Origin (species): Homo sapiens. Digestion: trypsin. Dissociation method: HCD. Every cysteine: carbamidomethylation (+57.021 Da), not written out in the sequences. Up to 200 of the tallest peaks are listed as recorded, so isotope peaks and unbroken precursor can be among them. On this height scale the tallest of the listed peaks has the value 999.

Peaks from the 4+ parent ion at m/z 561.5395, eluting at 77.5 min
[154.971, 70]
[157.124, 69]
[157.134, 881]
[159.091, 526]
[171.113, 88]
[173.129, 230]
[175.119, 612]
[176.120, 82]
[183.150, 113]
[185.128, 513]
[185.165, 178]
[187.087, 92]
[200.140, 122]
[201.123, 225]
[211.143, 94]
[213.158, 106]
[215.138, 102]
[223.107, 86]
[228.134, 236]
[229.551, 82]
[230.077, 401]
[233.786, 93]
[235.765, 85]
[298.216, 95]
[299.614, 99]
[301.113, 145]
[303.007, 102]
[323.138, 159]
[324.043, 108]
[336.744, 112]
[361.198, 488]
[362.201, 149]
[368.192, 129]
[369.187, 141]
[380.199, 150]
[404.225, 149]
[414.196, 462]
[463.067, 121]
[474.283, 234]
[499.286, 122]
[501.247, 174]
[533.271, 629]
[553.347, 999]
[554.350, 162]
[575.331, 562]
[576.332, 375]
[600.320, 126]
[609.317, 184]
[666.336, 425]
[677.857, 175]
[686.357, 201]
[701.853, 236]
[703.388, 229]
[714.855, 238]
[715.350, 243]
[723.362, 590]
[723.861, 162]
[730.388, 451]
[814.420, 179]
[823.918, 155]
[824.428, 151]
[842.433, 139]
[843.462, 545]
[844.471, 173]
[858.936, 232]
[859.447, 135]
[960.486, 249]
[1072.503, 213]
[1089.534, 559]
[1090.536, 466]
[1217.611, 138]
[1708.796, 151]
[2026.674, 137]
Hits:
1. ALGGDLASINNKEEQQTIWR (prob. 99%)
PTMs: none | Share of listed intensity explained: 59% | Protein's organism: Homo sapiens
Annotation: y1 175.12, y2 361.20, y3 474.28, y4 575.33, y5 703.39, y7 960.49, y8 1089.53, y9 1217.61, y9(2+) 609.32, y10(2+) 666.34, y11(2+) 723.36, y14(2+) 858.94, b2 185.13, b5 414.20, y5-NH3 686.36, y6-NH3 814.42, y8-NH3 1072.50, y9-H2O(2+) 600.32, y11-NH3(2+) 714.86, a2 157.13, internal-LG 171.11, internal-SI-CO 173.13, internal-IN-CO 200.14, internal-SI 201.12, internal-TI 215.14, internal-IN 228.13, internal-GGD 230.08, immonium W 159.09, y1+i 176.12, y2+i 362.20, y4+i 576.33, y11(2+)+i 723.86, y8+i 1090.54